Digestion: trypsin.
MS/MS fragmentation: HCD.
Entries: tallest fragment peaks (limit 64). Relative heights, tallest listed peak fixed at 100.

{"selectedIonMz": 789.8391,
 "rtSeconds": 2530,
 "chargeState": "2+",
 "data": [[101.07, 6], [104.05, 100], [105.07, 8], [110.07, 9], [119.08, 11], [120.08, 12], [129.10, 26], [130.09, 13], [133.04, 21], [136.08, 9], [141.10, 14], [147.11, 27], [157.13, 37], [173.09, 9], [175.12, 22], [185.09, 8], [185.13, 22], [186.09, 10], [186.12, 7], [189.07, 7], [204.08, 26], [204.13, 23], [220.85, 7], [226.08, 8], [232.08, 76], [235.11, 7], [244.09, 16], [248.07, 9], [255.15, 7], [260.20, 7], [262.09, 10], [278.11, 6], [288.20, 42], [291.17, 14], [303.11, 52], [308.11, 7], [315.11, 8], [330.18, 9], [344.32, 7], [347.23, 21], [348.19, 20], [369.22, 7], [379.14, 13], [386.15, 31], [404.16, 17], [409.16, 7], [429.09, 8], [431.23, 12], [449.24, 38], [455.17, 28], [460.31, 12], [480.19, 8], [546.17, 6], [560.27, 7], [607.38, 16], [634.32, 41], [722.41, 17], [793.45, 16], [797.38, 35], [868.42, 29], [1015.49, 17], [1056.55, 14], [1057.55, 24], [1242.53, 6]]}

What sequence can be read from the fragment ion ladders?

Precursor (2+) at m/z 789.8391: neutral mass 1577.664 Da.

y ions, from the C-terminus, starting at water plus a proton (19.018):
y1 147.11: +128.09 = K
y2 204.13: +57.02 = G
y3 291.17: +87.04 = S
y4 348.19: +57.02 = G
y5 449.24: +101.05 = T
y7 634.32: +185.08 = a mass that would fit A + N, or G + Q
y8 797.38: +163.06 = Y
y9 868.42: +71.04 = A
y10 1015.49: +147.07 = F
Remaining mass between the last y ion and MH+: 563.18 = an unread stretch

b series | from N-terminus | start H+ (1.007):
b2 232.08: +231.07 = a mass that would fit A + C(+57.02)
b3 303.11: +71.03 = A
b4 404.16: +101.05 = T

From b 404.16, y 1015.49 and the neutral mass: 160.03 = C(+57.02)

Combined: [231.07 Da]ATC[Carbamidomethyl]FAY[185.08 Da]TGSGK. These steps give only the mass of each gap.

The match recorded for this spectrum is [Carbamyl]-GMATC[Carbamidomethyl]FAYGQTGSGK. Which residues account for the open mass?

231.07 Da is [Carbamyl]-GM, whose residues add up to 231.068.
185.08 Da is GQ, whose residues add up to 185.080.
Its calculated mass is 1577.660 Da, and the precursor gives 1577.664.

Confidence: very strong
Explained peaks: 101.07 is Imm-Q, 104.05 is Imm-M, 120.08 is Imm-F, 129.10 is y1-H2O+, 130.09 is y1-NH3+, 133.04 is Imm-C(cam), 136.08 is Imm-Y, 147.11 is y1+, 173.09 is int AT, 186.09 is int GQ, 186.12 is y2-H2O+, 204.08 is a2+, 204.13 is y2+, 232.08 is b2+, 235.11 is int AY, 262.09 is int TC[Carbamidomethyl], 291.17 is y3+, 303.11 is b3+, 308.11 is int C[Carbamidomethyl]F, 330.18 is y4-H2O+, 348.19 is y4+, 379.14 is int C[Carbamidomethyl]FA, 386.15 is b4-H2O+, 404.16 is b4+, 409.16 is int TC[Carbamidomethyl]F, 431.23 is y5-H2O+, 449.24 is y5+, 480.19 is int ATC[Carbamidomethyl]F, 560.27 is y6-NH3+, 634.32 is y7+, 797.38 is y8+, 868.42 is y9+, 1015.49 is y10+